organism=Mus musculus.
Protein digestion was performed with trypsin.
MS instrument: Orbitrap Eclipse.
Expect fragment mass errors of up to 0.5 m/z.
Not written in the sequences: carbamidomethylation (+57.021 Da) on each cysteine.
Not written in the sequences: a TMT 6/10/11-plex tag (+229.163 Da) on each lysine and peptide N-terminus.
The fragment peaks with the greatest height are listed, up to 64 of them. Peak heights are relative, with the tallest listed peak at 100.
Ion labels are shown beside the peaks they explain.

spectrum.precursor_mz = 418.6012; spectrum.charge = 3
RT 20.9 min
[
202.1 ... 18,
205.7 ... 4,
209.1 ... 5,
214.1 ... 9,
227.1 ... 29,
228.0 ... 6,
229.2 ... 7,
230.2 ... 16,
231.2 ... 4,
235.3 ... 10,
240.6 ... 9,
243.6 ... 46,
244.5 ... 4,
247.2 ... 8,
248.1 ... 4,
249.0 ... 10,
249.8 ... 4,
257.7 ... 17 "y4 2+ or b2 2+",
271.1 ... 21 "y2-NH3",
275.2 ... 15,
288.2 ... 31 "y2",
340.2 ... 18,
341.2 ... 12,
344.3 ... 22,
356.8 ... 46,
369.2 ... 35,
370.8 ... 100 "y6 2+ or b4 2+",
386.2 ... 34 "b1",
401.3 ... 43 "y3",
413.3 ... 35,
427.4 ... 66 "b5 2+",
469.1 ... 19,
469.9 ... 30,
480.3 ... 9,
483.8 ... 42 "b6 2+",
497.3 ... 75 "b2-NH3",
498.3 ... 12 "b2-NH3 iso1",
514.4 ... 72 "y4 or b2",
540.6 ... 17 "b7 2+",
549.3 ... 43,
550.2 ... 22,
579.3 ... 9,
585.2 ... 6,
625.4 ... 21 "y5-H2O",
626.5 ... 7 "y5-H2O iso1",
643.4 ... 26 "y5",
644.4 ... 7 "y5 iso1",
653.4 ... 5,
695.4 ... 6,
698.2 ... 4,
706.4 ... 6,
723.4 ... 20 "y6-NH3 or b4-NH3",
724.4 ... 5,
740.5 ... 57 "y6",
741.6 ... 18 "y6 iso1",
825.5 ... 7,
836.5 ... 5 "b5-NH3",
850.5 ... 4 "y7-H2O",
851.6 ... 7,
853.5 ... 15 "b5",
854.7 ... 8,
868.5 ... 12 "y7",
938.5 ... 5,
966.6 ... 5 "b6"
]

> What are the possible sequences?
RQPELILR, 99%